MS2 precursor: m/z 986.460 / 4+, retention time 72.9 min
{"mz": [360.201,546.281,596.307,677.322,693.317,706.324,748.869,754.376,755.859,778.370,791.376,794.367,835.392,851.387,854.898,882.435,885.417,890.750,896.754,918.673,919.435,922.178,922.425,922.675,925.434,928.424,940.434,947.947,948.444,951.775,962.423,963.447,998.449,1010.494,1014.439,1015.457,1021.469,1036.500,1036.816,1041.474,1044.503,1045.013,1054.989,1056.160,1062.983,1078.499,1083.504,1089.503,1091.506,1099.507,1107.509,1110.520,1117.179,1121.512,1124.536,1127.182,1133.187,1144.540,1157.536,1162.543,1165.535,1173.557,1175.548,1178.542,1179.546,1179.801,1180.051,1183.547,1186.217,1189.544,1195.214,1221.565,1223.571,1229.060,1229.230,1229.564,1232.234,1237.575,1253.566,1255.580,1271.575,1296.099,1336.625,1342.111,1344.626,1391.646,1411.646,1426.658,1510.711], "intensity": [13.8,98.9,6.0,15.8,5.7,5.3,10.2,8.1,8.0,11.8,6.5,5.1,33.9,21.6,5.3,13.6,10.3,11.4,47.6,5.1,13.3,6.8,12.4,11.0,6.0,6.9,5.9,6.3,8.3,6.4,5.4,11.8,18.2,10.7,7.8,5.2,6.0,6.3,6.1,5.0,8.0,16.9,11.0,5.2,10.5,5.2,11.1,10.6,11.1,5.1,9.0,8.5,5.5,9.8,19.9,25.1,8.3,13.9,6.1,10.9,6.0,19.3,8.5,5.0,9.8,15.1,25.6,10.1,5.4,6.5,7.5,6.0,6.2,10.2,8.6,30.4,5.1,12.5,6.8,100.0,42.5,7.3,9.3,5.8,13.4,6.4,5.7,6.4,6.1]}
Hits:
#1 VSAPPGSSAQQNMPPQM(+15.99)M(+15.99)GGPIQASAEVAQQGTMWQGR, 60%
#2 VSAPPGSSAQQNMPPQMM(+15.99)GGPIQASAEVAQQGTM(+15.99)WQGR, 10%
#3 VSAPPGSSAQQNM(+15.99)PPQMM(+15.99)GGPIQASAEVAQQGTMWQGR, 5%
#4 VSAPPGSSAQQNM(+15.99)PPQM(+15.99)MGGPIQASAEVAQQGTMWQGR, 5%
Localization is not certain.
Source protein: AT-rich interactive domain-containing protein 1A (Arid1a, A2BH40); Measured neutral mass: 3941.811 Da
Annotated peaks for the first candidate: 360.201 is y3+; 546.281 is y4+; 596.307 is b7+; 677.322 is y5+; 754.376 is b9+; 778.370 is y6+; 835.392 is y7+; 882.435 is b10+; 922.178 is y35++++; 922.425 is y35++++ iso1; 922.675 is y35++++ iso2; 963.447 is y8+; 1010.494 is b11+; 1036.500 is y20++; 1091.506 is y9+; 1107.509 is b12-NH3+; 1124.536 is b12+; 1144.540 is y10-H2O+; 1162.543 is y10+; 1183.547 is y22++; 1237.575 is b13-H2O+; 1255.580 is b13+; 1296.099 is y24++; 1344.626 is y25++

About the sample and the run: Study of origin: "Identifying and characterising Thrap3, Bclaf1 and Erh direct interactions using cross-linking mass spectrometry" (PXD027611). Taxon: Mus musculus. Experimental condition: strain: mouse embryonic stem cells; material: nuclear extract; treatment: DSSO cross-linking; extract: anti-ARID1A immunoprecipitation, high-pH reversed-phase fractionated. Protein digestion was performed with trypsin. Fragment spectra were generated by CID and measured on Orbitrap Fusion Lumos.